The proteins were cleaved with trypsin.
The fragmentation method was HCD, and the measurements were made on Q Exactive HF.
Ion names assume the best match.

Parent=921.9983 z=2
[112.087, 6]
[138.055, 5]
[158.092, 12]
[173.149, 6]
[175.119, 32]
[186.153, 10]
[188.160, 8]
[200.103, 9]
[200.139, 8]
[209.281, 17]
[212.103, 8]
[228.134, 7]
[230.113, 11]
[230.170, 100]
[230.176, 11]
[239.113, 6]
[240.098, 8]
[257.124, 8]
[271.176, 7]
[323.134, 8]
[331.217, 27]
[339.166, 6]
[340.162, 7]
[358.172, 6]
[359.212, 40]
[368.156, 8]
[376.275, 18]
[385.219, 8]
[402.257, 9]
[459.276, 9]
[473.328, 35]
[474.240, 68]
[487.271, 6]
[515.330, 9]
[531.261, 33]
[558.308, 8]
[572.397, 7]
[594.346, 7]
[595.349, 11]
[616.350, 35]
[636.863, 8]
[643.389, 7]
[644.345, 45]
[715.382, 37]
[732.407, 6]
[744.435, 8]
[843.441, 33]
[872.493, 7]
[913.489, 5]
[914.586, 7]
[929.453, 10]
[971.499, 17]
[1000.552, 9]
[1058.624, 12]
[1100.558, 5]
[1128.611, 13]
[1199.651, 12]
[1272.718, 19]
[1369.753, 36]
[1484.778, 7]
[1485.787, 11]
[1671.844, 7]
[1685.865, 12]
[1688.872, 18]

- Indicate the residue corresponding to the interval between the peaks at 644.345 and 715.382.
  With a residue mass of 71.037, alanine (A) matches the gap of 71.037.

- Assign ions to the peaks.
  y(1) +R at 175.12; y(4) +LNL at 515.33; y(5) +Q at 643.39; y(6) +T at 744.44; y(7) +Q at 872.49; y(8) +Q at 1000.55; y(9) +Q at 1128.61; y(10) +A at 1199.65; y(12) +GL at 1369.75; y(13) +D at 1484.78; b(1) +[TMT6plex]-E at 359.21; b(2) +D at 474.24; b(3) +G at 531.26; b(4) +L at 644.35; b(5) +A at 715.38; b(6) +Q at 843.44; b(7) +Q at 971.50; y(1)-NH3 at 158.09; y(2)-NH3 at 271.18; y(3)-NH3 at 385.22; a(1) at 331.22; a(4) at 616.35; precursor-NH3 2+ at 913.49; int AQ at 200.10; int LN-CO at 200.14; int QT-H2O at 212.10; int LN at 228.13; int QT at 230.11; int QQ at 257.12; int QQT-H2O at 340.16; int QQT at 358.17; immonium R-NH3 at 112.09; cleaved tag at 230.17; y(13) iso1 at 1485.79

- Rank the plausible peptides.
  [TMT6plex]-EDGLAQQQTQLNLR
Assignment confidence: almost certain, 99%

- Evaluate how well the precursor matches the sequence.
  The calculated m/z equals 921.9972; accordingly, the error equals +1.2 ppm.

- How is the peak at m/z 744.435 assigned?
  m/z 744.435 is labelled y(6), which refers to the last 6 residues (TQLNLR), charge 1+.

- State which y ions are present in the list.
  y1, y4, y5, y6, y7, y8, y9, y10, y12 and y13.